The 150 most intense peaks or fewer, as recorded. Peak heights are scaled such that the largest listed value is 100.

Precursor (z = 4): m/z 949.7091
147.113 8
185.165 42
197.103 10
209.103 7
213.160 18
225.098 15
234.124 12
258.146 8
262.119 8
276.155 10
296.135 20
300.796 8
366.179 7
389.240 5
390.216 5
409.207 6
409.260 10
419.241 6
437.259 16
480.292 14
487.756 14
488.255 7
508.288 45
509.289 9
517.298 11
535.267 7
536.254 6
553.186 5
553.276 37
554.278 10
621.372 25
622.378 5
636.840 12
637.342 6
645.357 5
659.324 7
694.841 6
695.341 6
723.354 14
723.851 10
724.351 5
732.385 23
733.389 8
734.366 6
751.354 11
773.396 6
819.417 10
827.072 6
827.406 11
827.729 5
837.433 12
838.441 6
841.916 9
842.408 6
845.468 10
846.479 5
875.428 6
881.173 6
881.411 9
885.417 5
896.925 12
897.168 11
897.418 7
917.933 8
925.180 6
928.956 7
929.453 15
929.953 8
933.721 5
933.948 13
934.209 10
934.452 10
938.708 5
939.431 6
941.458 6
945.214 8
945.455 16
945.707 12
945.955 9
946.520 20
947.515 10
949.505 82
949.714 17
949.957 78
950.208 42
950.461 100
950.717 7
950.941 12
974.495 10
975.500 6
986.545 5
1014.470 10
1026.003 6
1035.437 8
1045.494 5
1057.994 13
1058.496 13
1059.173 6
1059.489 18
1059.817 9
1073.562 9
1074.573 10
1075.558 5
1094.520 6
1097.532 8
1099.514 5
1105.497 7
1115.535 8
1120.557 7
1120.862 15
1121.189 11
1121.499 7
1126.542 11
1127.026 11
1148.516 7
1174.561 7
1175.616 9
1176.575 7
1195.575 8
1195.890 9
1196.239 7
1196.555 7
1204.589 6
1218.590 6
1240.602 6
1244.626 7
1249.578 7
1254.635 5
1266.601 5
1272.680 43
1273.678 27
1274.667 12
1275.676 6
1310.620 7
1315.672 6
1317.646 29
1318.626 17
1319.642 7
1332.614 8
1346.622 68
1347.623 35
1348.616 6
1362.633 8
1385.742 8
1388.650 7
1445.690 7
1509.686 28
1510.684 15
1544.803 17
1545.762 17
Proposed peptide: VISHAISEHVEDAGVHSGDATLM[Oxidation]LPTQTISQGAIEK, carrying a calcium ion in place of two protons (+37.947 Da) at an undetermined site
Confidence: fairly confident, 90%
Species: Rattus norvegicus; Measured neutral mass: 3794.807 Da
Assigned peaks:
mz,ion
147.113,y1
276.155,y2
389.240,y3
517.298,y5
645.357,y6
732.385,y7
845.468,y8
946.520,y9
1074.573,y10
1175.616,y11
1272.680,y12
636.840,y12++
1385.742,y13
1014.470,y19++
1057.994,y20++
1126.542,y21++
751.354,y21+++
1204.589,y23++
827.072,y24+++
941.458,y27+++
1059.173,y30+++
213.160,b2
437.259,b4
508.288,b5
621.372,b6
837.433,b8
974.495,b9
487.756,b9++
1073.562,b10
1317.646,b12
659.324,b12++
694.841,b13++
1445.690,b14
723.354,b14++
258.146,y2-H2O
1026.003,y20-CH4SO++
1195.575,y23-H2O++
419.241,b4-H2O
185.165,a2
480.292,a5
945.214,parent-H2O++++
945.455,parent-NH3++++
949.714,parent++++
197.103,int(SH-CO)
209.103,int(HA)
225.098,int(SH)
296.135,int(SHA)
366.179,int(EHV)
488.255,b9++ 13C
509.289,b5 13C
622.378,b6 13C
637.342,y12++ 13C
695.341,b13++ 13C
723.851,b14++ 13C
724.351,b14++ 13C2
733.389,y7 13C
827.406,y24+++ 13C
838.441,b8 13C
846.479,y8 13C
945.707,parent-NH3++++ 13C
945.955,parent-NH3++++ 13C2
947.515,y9 13C
975.500,b9 13C
1058.496,y20++ 13C
1273.678,y12 13C

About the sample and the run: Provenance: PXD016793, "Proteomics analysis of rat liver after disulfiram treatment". Source organism: Rattus norvegicus. The sample: strain: Sprague-Dawley; material: liver; treatment: disulfiram; dose: 100 mg/kg body weight; medium: standard diet; time: 12 weeks. Digestion: trypsin. The instrument was Q Exactive, and the fragmentation method was HCD.